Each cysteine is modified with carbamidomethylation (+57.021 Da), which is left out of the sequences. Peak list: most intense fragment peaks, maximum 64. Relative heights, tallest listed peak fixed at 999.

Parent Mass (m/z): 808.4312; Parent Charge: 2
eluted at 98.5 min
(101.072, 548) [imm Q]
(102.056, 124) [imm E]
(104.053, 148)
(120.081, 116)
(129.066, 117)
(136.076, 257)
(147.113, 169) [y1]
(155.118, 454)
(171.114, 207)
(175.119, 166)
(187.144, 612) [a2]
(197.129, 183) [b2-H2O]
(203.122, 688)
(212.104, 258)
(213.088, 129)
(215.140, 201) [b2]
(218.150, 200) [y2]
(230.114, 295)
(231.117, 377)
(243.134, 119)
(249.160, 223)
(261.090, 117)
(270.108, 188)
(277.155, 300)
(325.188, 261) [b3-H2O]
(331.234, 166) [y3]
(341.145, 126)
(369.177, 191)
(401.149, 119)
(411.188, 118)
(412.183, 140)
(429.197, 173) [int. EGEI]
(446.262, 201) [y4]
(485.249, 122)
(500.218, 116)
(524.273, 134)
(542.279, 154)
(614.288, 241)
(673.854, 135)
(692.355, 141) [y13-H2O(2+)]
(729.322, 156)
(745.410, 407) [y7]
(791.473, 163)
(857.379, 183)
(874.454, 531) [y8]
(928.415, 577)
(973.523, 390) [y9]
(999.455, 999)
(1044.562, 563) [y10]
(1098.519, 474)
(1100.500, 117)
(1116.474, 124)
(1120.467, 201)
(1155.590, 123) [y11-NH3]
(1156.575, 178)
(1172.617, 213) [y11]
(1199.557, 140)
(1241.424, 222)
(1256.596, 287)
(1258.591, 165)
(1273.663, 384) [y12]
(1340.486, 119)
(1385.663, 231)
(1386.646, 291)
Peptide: LTQTQAVEGEIDLAK
Assignment confidence: 99%
Runners-up: -
Molecular formula: C69H118N18O26
Calculated monoisotopic mass: 1614.8465 Da
Protein match: DNA replication licensing factor MCM5 (MCM5, P33992)
Organism: Homo sapiens

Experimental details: The sample comes from Homo sapiens. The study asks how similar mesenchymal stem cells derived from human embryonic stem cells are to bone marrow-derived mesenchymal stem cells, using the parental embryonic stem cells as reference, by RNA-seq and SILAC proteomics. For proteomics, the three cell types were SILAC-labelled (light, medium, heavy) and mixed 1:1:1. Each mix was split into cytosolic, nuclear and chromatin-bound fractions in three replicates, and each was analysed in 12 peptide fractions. Sample conditions: material: cultured cells; method: SILAC triplex (light, medium, heavy), Q Exactive HCD DDA; mixed cell types: embryonic stem cells, embryonic stem cell-derived MSC, bone marrow-derived MSC; extract: cytosolic protein fraction; fraction: 1. Fragmentation mode: HCD.